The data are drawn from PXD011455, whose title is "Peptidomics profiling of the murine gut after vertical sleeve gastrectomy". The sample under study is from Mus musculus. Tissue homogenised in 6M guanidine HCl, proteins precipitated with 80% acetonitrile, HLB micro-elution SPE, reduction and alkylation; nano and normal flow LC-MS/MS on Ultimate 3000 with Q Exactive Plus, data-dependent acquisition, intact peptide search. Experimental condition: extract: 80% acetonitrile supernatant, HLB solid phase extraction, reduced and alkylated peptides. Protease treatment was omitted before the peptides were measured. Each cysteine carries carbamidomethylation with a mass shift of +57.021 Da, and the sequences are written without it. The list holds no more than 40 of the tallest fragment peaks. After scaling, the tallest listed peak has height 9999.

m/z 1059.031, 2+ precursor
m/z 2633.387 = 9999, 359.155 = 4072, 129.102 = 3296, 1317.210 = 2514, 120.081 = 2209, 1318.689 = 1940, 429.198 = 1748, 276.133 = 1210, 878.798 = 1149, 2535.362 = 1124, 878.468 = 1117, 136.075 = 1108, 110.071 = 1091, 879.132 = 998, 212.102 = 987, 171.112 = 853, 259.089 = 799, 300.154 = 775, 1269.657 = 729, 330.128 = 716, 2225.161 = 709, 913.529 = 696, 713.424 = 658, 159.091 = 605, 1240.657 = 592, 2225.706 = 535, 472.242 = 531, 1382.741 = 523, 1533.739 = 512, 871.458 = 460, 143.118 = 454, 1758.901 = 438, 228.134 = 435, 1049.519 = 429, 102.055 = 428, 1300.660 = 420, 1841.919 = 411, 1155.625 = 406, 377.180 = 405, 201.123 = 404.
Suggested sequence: FQTPDDLQCVSIKLLPNE - 0.90
Modified residues: only the fixed ones
Formula: C93H149N23O31S
Explained intensity: 21%
Bond coverage: 5 of 17
Organism: Mus musculus
Neutral mass: 2116.047 Da
Order not shown by the fragments: F1-Q2, P4-V10, S11-L14, P16-E18
Labelled peaks:
* 102.055 = E immonium
* 120.081 = F immonium
* 276.133 = b2+
* 359.155 = y3+
* 377.180 = b3+
* 472.242 = y4+
* 913.529 = y8+
* 1758.901 = b15+
* 1841.919 = y16+